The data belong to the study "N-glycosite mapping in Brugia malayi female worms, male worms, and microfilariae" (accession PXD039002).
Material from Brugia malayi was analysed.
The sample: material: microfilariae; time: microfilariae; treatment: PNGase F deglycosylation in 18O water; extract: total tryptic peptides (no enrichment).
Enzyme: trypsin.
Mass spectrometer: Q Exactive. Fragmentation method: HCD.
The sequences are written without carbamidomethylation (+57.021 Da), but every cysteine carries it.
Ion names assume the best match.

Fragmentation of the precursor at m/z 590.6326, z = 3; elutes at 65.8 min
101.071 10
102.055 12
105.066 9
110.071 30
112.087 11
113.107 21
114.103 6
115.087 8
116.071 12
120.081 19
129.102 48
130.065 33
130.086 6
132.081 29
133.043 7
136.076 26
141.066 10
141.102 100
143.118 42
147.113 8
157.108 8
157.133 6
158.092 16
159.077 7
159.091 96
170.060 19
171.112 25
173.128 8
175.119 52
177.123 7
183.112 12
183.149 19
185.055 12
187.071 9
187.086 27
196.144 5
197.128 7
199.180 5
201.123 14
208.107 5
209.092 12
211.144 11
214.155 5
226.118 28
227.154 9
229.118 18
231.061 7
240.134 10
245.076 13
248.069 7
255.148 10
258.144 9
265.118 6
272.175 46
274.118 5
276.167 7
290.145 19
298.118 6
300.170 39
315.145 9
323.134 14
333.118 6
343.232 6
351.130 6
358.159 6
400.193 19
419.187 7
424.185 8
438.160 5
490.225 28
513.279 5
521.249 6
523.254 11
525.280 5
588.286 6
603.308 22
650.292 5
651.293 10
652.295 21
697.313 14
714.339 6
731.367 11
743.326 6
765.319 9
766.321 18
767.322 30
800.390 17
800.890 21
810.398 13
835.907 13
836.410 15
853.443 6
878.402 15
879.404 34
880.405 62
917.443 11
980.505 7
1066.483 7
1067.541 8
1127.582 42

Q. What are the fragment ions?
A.
immonium W	159.091
y1	175.119
a2	143.118
y9	1127.582
y4	490.225
b2	171.112
y5	603.308
y13 2+ isotope	800.890
y2	290.145
y13 2+	800.390
y1-NH3	158.092
b8-NH3	836.410
y14 2+	835.907
immonium E	102.055
y6	731.367
immonium R-NH3	112.087
y7	917.443
immonium Q	101.071
a3	258.144
y1-H2O	157.108
y3	419.187
y6-NH3	714.339
b8	853.443
internal PIWQ	525.280

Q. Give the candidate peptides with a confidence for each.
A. VADDNKPIWQIAEDR 0.99